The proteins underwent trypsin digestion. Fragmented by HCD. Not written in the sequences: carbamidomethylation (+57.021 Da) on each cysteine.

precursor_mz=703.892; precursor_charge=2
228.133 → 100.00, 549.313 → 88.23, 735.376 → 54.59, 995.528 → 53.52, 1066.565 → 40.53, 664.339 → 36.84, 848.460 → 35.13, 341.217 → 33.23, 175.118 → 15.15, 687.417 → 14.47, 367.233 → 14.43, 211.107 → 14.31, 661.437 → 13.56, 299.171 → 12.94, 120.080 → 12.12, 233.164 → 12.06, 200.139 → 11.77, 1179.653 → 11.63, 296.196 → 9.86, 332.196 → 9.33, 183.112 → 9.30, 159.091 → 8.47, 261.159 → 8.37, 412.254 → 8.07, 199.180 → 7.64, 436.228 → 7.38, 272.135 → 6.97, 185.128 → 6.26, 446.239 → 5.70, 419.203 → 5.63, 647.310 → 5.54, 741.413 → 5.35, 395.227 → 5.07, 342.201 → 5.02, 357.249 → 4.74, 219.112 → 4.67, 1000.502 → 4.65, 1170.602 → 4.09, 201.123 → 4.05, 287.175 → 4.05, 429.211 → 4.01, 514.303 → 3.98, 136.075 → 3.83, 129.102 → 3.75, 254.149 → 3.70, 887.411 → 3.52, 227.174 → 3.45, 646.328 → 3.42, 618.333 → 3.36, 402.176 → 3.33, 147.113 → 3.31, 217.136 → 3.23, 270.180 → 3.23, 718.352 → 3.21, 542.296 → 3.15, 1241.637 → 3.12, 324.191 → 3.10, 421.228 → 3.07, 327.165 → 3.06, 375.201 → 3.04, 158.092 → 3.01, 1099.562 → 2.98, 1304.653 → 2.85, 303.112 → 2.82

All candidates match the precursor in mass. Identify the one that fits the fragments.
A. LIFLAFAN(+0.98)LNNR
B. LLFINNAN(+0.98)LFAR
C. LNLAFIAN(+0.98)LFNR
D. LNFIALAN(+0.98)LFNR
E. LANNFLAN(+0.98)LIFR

LNLAFIAN(+0.98)LFNR (C).

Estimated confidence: very strong
Identified fragments:
175.118,y1
436.228,y3
549.313,y4
664.339,y5
735.376,y6
848.460,y7
995.528,y8
1066.565,y9
1179.653,y10
228.133,b2
341.217,b3
412.254,b4
158.092,y1-NH3
272.135,y2-NH3
419.203,y3-NH3
647.310,y5-NH3
718.352,y6-NH3
211.107,b2-NH3
324.191,b3-NH3
395.227,b4-NH3
542.296,b5-NH3
200.139,a2
185.128,internal LA
219.112,internal AF
233.164,internal FI-CO
261.159,internal FI
299.171,internal NLA
332.196,internal LAF
375.201,internal LFN
446.239,internal NLAF
120.080,F immonium